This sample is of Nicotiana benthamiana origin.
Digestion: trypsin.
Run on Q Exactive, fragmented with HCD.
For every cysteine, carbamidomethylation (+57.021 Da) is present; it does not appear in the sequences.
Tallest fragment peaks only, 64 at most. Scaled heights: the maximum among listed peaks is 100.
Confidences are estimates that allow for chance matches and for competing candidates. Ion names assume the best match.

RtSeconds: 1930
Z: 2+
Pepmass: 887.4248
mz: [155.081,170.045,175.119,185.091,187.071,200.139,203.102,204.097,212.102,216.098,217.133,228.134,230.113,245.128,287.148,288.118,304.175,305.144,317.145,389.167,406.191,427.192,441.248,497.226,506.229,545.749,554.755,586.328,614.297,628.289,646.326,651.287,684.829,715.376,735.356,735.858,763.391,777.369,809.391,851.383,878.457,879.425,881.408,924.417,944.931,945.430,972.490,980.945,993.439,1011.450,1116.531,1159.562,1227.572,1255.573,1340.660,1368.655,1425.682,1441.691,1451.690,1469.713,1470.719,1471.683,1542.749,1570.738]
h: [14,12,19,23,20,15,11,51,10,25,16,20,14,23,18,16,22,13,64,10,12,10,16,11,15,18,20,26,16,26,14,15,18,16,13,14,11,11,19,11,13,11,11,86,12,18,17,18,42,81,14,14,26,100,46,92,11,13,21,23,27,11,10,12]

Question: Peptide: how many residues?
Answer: Peptide length = 16 residues.

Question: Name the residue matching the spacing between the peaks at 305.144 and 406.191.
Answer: The spacing of 101.047 matches threonine (T), whose residue mass is 101.048.

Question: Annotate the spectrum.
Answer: internal PS = 185.091 | y2-NH3 = 187.071 | internal TT = 203.102 | y2 = 204.097 | internal TN = 216.098 | internal PF-CO = 217.133 | internal PF = 245.128 | b2-NH3 = 287.148 | y3-NH3 = 288.118 | b2 = 304.175 | y3 = 305.144 | internal TTN = 317.145 | y4-NH3 = 389.167 | y4 = 406.191 | b9-H2O++ = 497.226 | b9++ = 506.229 | b10-H2O++ = 545.749 | b10++ = 554.755 | b11++ = 628.289 | b6 = 646.326 | b12++ = 684.829 | b13++ = 735.356 | b13++ isotope = 735.858 | y7 = 763.391 | b14-NH3++ = 777.369 | b7 = 809.391 | b8 = 924.417 | b9-H2O = 993.439 | b9 = 1011.450 | a11 = 1227.572 | b11 = 1255.573 | a12 = 1340.660 | b12 = 1368.655 | b13-H2O = 1451.690 | b13 = 1469.713 | b13 isotope = 1470.719 | a14 = 1542.749 | b14 = 1570.738

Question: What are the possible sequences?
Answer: {"FRPSSAYDSPFLTTNA": "99%"}

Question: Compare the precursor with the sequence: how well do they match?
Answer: The calculated value is m/z 887.4258, and the resulting error is -1.1 ppm.

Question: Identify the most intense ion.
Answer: You are looking at b11 at m/z 1255.573, which corresponds to the first 11 residues (FRPSSAYDSPF), charge 1+.

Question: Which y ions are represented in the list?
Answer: y2, y3, y4 and y7.